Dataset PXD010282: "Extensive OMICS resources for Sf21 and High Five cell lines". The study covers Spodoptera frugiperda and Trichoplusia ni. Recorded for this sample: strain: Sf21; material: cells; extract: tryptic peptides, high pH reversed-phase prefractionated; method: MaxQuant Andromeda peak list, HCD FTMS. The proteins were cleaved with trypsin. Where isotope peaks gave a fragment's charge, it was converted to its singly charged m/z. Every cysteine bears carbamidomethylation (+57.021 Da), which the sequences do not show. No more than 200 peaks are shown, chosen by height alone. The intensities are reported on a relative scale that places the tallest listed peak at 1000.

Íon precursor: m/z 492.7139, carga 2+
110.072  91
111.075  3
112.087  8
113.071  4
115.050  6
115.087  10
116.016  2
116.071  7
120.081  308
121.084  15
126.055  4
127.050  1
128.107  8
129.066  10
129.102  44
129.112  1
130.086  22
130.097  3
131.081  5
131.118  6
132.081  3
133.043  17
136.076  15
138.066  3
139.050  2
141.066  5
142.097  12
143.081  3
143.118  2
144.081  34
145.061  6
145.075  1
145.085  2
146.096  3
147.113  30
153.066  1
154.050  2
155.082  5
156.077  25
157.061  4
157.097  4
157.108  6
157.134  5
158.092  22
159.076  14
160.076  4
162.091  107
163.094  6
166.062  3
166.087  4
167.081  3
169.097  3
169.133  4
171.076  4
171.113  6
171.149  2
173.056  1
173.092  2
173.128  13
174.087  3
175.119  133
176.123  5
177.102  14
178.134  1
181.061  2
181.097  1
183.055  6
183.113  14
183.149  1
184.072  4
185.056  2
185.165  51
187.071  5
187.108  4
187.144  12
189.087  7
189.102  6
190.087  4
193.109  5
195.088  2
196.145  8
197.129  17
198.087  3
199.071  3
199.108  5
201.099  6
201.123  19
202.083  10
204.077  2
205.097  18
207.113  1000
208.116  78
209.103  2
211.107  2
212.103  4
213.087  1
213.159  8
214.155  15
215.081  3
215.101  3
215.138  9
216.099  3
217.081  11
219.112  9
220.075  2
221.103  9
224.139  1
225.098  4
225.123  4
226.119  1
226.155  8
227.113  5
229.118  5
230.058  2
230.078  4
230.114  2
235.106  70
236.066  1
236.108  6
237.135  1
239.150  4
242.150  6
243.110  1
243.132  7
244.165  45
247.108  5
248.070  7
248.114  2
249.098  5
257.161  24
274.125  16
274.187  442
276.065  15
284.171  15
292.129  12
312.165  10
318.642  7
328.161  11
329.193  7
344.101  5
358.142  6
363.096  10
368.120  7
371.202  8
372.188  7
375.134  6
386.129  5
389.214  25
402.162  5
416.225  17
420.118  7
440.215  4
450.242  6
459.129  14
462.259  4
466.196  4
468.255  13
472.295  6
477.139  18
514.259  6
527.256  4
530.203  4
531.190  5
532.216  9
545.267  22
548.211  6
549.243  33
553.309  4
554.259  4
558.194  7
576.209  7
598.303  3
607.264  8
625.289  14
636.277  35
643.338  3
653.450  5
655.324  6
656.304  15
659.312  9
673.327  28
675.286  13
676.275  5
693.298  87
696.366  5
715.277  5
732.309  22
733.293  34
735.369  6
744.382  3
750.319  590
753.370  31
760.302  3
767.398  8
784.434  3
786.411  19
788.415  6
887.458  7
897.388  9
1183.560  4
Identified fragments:
207.113,a2
750.319,y7
274.187,y2
120.081,immonium F
175.119,y1
693.298,y6
208.116,a2 iso1
235.106,b2
636.277,y5
733.293,y7-NH3
549.243,y4
389.214,y3
257.161,y2-NH3
158.092,y1-NH3
732.309,y7-H2O
205.097,internal-FG
133.043,immonium C(cam)
121.084,immonium F iso1
276.065,internal-CD
177.102,internal-FG-CO
675.286,y6-H2O
292.129,b3
363.096,internal-SCD
202.083,internal-GGS
532.216,y4-NH3
897.388,y8
112.087,immonium R-NH3
371.202,y3-H2O
248.070,internal-SC
372.188,y3-NH3
318.642,y5^2
420.118,internal-GSCD
145.061,internal-GS
157.108,y1-H2O
375.134,internal-CDV
236.108,b2 iso1
115.050,internal-GG
676.275,y6-NH3
176.123,y1 iso1
187.108,internal-DV-CO
184.072,internal-GGS-H2O
215.101,internal-DV
220.075,internal-SC-CO
230.058,internal-SC-H2O
129.112,immonium R
127.050,internal-GS-H2O
Candidate peptides:
1. SFGGSCDVR - very high
Molecular formula: C39H61N13O15S
Calculated monoisotopic mass: 983.4131 Da
Explained intensity: 70%
Observed mass: 983.413 Da
Residues whose order the peaks leave open: none